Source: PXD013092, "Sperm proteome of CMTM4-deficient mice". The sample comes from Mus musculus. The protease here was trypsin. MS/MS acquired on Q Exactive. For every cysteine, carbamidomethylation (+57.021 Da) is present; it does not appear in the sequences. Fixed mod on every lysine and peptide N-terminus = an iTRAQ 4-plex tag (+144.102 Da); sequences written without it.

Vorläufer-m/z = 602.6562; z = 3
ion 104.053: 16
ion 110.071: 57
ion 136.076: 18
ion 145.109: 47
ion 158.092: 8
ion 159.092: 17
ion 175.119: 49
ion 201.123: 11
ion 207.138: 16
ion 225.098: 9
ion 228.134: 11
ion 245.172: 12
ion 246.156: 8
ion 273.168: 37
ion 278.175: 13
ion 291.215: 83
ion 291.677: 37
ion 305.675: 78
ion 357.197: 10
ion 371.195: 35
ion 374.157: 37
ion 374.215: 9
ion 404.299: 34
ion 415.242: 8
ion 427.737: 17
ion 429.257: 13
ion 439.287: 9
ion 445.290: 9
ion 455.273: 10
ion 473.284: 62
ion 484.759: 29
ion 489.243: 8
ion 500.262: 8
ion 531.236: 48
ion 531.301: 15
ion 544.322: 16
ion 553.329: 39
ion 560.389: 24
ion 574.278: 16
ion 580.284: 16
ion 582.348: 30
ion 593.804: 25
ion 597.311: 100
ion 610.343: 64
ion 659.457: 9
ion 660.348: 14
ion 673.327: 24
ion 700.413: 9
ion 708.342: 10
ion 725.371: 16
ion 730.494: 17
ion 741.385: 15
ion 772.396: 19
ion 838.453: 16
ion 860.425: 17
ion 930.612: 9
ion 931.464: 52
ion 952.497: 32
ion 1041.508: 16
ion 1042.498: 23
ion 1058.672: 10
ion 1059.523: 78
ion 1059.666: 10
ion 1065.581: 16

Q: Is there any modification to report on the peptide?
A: No modification to report.

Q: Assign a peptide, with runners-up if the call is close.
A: LTNHMINLQPSHTR
Est. probability: 99%

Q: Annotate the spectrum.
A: 104.053 -> immonium M, 110.071 -> immonium H, 145.109 -> intact tag, 158.092 -> y1-NH3, 175.119 -> y1, 225.098 -> int. SH, 228.134 -> int. IN, 305.675 -> b4++, 371.195 -> b5++, 427.737 -> b6++, 445.290 -> a3, 455.273 -> b3-H2O, 473.284 -> b3, 484.759 -> b7++, 500.262 -> y4, 580.284 -> y5-NH3, 582.348 -> a4, 597.311 -> y5, 610.343 -> b4, 708.342 -> y6-NH3, 725.371 -> y6, 741.385 -> b5, 838.453 -> y7, 952.497 -> y8, 1065.581 -> y9

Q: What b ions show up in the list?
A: b3, b4, b5, b6 and b7.